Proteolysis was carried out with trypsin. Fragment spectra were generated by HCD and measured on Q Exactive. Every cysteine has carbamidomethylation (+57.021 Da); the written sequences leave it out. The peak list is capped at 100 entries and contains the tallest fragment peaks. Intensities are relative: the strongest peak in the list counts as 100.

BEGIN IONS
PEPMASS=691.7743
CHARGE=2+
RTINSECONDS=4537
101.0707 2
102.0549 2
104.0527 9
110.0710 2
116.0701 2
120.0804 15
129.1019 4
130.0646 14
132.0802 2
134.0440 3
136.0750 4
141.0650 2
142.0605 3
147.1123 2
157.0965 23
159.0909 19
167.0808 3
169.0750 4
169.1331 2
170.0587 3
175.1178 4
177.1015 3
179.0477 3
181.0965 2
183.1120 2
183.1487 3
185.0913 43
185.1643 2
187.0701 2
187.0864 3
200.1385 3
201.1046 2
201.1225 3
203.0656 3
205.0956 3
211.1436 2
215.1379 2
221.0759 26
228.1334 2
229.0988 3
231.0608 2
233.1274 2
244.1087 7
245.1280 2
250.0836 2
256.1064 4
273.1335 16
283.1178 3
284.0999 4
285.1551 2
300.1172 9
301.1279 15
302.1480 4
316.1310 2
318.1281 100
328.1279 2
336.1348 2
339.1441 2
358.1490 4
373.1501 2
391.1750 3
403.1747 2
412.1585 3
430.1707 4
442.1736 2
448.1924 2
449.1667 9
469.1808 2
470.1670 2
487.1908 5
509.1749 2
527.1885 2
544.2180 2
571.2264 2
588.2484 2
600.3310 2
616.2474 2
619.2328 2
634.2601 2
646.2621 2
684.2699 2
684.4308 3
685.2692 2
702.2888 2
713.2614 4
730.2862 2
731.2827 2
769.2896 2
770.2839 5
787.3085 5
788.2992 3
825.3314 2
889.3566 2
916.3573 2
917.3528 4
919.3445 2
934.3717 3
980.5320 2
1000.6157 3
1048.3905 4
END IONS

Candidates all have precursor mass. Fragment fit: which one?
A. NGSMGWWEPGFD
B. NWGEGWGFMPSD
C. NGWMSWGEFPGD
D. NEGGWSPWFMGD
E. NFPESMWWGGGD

NWGEGWGFMPSD, option B.

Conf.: 99%
Peak assignments: 318.1281 y3; 185.0913 int. PS; 221.0759 y2; 157.0965 int. PS-CO; 159.0909 immonium W; 273.1335 a2; 120.0804 immonium F; 301.1279 b2; 300.1172 y3-H2O; 104.0527 immonium M; 449.1667 y4; 244.1087 int. WG; 787.3085 b7; 770.2839 b7-NH3; 487.1908 b4; 917.3528 b8-NH3; 358.1490 b3; 284.0999 b2-NH3; 1048.3905 b9-NH3; 430.1707 int. WGEG; 713.2614 b6-NH3; 229.0988 int. MP; 205.0956 int. GF; 203.0656 y2-H2O; 134.0440 y1; 934.3717 b8; 177.1015 int. GF-CO; 283.1178 b2-H2O; 167.0808 int. PS-H2O; 391.1750 int. WGF; 527.1885 b5-NH3; 187.0701 int. GE; 544.2180 b5; 373.1501 int. WGE; 102.0549 immonium E; 316.1310 int. MPS; 730.2862 b6; 470.1670 b4-NH3; 448.1924 int. GWGF; 201.1046 int. MP-CO; 336.1348 int. GFM; 469.1808 b4-H2O